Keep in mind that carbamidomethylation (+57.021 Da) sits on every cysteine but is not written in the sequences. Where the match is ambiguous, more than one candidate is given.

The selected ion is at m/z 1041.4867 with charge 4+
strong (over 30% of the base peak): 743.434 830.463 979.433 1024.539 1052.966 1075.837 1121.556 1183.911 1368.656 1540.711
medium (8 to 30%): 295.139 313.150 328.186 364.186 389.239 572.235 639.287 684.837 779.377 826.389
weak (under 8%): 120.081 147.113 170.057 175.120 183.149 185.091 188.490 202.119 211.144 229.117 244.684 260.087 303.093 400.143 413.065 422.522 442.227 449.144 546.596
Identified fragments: none
First choice: unknown
Precursor neutral mass: 4161.918 Da

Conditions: This sample is of Homo sapiens origin. The study asks whether the tumor extracellular matrix directly educates tumor-associated macrophage phenotypes in ovarian cancer omental metastasis. Patient metastatic tissues were decellularized, and their ECM composition was profiled by ECM-focused proteomics; these profiles were grouped into ECM composition groups and related to disease score and immune cell counts. Monocytes were then cultured on the decellularized tissues. Decellularized tissue sections; ECM enriched, solubilized in 8 M urea, reduced, alkylated, Lys-C and trypsin digested; label-free nanoUPLC-MS/MS (Orbitrap), Mascot search. Recorded for this sample: clinical group: ovarian cancer metastasis; extract: ECM enrichment, urea solubilization, trypsin digest. Proteins were digested with trypsin. The spectra were recorded on Q Exactive.